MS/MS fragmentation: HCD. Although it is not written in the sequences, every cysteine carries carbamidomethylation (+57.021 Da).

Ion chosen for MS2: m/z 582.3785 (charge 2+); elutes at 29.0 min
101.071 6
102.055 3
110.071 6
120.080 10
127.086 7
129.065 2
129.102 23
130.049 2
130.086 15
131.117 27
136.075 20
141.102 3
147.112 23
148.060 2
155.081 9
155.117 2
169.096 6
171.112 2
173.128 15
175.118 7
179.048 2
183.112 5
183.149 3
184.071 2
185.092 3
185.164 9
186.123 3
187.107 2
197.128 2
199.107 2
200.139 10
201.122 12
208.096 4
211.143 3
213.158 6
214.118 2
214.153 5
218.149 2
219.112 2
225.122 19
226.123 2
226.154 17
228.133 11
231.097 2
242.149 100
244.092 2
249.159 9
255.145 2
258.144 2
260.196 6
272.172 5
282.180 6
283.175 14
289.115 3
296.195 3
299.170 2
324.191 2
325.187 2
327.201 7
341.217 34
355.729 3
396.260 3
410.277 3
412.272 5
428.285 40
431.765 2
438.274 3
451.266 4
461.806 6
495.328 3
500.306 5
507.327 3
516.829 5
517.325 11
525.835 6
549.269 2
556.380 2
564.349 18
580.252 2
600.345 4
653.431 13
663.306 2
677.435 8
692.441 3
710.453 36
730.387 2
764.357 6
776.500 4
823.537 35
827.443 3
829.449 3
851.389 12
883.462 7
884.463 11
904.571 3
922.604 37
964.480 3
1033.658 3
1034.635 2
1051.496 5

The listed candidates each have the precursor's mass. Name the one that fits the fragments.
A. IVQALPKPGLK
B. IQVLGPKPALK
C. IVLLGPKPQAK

IQVLGPKPALK, listed as B.

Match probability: 99%
Ion assignments: {"immonium Q": 101.071, "GP-CO internal": 127.086, "y1-H2O": 129.102, "y1-NH3": 130.086, "PA-CO internal": 141.102, "y1": 147.112, "GP internal": 155.081, "PA internal": 169.096, "LG internal": 171.112, "VL-CO internal": 185.164, "QV-CO internal": 200.139, "VL internal": 213.158, "a2": 214.153, "b2-NH3": 225.122, "PK internal": 226.154, "QV internal": 228.133, "b2": 242.149, "y2": 260.196, "PAL internal": 282.180, "GPK internal": 283.175, "b3-NH3": 324.191, "b3": 341.217, "y7²⁺": 355.729, "LGPK internal": 396.260, "y4-H2O": 410.277, "y8²⁺": 412.272, "y4": 428.285, "y9²⁺": 461.806, "PKPAL internal": 507.327, "y10-NH3²⁺": 517.325, "y10²⁺": 525.835, "y5": 556.380, "y6": 653.431, "y7": 710.453, "y8": 823.537, "y9": 922.604}